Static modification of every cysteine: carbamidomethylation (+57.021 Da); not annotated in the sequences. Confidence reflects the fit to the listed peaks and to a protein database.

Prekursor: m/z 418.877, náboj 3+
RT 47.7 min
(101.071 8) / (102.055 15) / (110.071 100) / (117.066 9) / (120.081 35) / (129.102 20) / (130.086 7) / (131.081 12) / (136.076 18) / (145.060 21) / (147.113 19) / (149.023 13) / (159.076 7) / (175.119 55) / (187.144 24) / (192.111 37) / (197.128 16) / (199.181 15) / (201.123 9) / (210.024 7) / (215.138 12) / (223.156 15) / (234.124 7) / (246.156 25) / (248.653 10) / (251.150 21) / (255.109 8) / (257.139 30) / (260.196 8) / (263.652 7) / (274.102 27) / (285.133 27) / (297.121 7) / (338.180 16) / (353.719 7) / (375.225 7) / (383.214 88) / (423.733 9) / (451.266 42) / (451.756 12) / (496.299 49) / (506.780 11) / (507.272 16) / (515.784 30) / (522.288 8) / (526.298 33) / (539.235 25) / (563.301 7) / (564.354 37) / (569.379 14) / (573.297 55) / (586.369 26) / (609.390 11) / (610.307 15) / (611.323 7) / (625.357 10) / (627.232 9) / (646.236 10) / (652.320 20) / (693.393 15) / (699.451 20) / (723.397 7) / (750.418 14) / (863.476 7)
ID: none found
Neutral mass: 1253.609 Da

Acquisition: Derived from Homo sapiens. Sample conditions: material: wound fluid; clinical group: fingertip amputation wound; treatment: silicone finger cap. Cleavage enzyme: trypsin. Source instrument: Q Exactive HF.